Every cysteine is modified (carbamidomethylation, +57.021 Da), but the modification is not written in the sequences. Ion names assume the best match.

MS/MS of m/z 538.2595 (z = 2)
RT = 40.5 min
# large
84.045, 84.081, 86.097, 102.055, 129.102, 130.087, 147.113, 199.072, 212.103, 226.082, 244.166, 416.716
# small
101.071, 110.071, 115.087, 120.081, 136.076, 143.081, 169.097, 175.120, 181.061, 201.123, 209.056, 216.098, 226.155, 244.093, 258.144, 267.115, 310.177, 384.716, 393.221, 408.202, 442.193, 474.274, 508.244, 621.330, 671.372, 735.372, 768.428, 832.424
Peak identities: {"y1 +K": 147.113, "y3 +M(ox)V": 393.221, "y4 +D": 508.244, "y5 +I": 621.330, "y6 +N": 735.372, "y7 +P": 832.424, "y7^2+": 416.716, "b2 +EN": 244.093, "y1-H2O": 129.102, "y1-NH3": 130.087, "y6-CH4SO": 671.372, "y7-CH4SO": 768.428, "y7-CH4SO^2+": 384.716, "y7-NH3^2+": 408.202, "b2-H2O": 226.082, "a1": 102.055, "a2": 216.098, "E-H2O immonium": 84.045, "K-NH3 immonium": 84.081, "L/I immonium": 86.097}
Candidate sequences:
1. ENPNIDM(ox)VK 0.99
Modified residues: oxidation on M7
Chemical formula: C44H74N12O17S
Calculated monoisotopic mass: 1074.5016 Da
Mass error: +2.7 ppm
Intensity explained: 57%
Bond coverage: 6 of 8
Taxon: Caenorhabditis elegans
Neutral mass: 1074.504 Da
Residues the ladder does not order: E1-N2, M7-V8

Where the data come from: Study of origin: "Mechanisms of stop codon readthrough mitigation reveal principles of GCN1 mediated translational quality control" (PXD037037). Organisms in this study: Caenorhabditis elegans and Homo sapiens. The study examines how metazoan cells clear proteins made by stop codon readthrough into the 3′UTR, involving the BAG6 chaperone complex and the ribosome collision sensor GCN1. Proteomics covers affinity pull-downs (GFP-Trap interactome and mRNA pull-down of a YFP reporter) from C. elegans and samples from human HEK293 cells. The digest was prepared with trypsin. Instrument used: Q Exactive HF. Fragmentation used: HCD.